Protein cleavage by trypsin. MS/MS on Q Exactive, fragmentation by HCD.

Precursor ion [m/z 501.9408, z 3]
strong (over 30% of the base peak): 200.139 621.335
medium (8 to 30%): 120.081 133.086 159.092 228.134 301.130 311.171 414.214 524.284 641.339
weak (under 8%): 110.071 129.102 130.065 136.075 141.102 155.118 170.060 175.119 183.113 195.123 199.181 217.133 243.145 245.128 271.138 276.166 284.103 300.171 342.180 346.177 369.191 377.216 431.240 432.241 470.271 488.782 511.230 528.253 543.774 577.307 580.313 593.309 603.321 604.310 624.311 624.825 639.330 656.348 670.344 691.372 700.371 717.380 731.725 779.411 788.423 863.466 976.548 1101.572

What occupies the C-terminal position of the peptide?
Arginine, R.

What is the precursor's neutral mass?
That works out to 1502.801 Da: (m/z − 1.00728) × 3.

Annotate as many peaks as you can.
y1 (175.119); y2 (276.166); y3 (377.216); y4 (524.284); y5 (621.335); y5^2 (311.171); y6 (863.466); y6^2 (432.241); y7 (976.548); y7^2 (488.782); b2 (228.134); b3 (414.214); b4 (528.253); b5 (641.339); y5-H2O (603.321); y5-NH3 (604.310); b4-NH3 (511.230); b5-NH3 (624.311); b10-H2O^2 (656.348); a2 (200.139); internal PF-CO (217.133); internal PF (245.128); internal LW (300.171); internal WN (301.130); internal PFT (346.177); internal NLK(gg) (470.271); immonium F (120.081); immonium W (159.092)

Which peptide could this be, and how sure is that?
* NLWNLK(gg)PFTTR (near certain, 99%)